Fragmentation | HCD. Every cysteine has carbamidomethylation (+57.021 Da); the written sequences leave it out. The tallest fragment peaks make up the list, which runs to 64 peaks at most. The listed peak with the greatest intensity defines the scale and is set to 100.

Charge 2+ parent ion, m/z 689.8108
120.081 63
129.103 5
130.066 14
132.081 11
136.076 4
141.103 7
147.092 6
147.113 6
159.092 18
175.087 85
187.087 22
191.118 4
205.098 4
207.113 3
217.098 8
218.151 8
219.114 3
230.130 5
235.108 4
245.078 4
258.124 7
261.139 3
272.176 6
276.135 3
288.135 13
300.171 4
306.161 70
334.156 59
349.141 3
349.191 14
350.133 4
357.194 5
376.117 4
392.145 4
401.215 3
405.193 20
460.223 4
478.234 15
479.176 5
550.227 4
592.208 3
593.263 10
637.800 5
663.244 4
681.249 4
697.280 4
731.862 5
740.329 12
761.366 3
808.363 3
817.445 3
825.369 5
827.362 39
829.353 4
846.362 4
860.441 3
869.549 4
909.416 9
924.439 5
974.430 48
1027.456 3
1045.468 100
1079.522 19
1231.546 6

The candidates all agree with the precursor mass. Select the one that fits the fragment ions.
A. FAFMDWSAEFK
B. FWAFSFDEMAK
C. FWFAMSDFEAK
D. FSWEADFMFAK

The peptide is FWAFSFDEMAK (B). Ion matches (b and y): 3 for A, 12 for B, 6 for C and 5 for D.

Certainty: confident, 99%
Peaks accounted for:
147.11  y1+
218.15  y2+
349.19  y3+
478.23  y4+
593.26  y5+
740.33  y6+
827.36  y7+
974.43  y8+
1045.47  y9+
1231.55  y10+
334.16  b2+
405.19  b3+
129.10  y1-H2O+
460.22  y4-H2O+
1027.46  y9-H2O+
306.16  a2+
191.12  int(AF-CO)
207.11  int(FS-CO)
217.10  int(FS-H2O)
219.11  int(AF)
230.13  int(WA-CO)
235.11  int(FS)
245.08  int(DE)
258.12  int(WA)
350.13  int(SFD)
376.12  int(DEM)
392.15  int(FDE)
479.18  int(SFDE)
120.08  imm. F
159.09  imm. W